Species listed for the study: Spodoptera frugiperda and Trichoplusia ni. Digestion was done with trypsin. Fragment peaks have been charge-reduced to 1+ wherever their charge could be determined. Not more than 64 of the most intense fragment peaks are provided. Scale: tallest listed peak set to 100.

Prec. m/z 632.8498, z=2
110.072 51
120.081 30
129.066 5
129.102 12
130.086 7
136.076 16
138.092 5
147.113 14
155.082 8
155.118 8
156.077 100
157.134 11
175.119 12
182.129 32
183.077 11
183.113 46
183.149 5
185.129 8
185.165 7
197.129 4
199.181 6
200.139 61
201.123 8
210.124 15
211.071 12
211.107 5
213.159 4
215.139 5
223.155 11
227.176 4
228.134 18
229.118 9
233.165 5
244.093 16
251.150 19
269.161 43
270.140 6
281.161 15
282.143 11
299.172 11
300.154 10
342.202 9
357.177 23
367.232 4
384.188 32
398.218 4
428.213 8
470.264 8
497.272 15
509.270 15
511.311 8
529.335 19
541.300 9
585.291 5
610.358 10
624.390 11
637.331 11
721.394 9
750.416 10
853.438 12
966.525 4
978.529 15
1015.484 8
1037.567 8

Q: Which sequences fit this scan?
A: QVALDQLIDLH (99%)

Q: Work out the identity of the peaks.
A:
y1	156.077
a2	200.139
immonium H	110.072
y2	269.161
y3	384.188
int. LDQ	357.177
y2-18	251.150
b2	228.134
int. DQ	244.093
b9-18	978.529
b3-18	281.161
b2-18	210.124
y4	497.272
b5-18	509.270
y7	853.438
int. AL-28	157.134
b6-18	637.331
b3	299.172
b3-17	282.143
y5	610.358
b7-18	750.416
int. ALD	300.154
int. LID	342.202
y6-17	721.394
int. LD	229.118
int. LDQL	470.264
int. ALDQ	428.213
int. AL	185.129
int. LD-28	201.123
y9	1037.567
int. LI-28	199.181
b2-17	211.107
y8	966.525
int. LI	227.176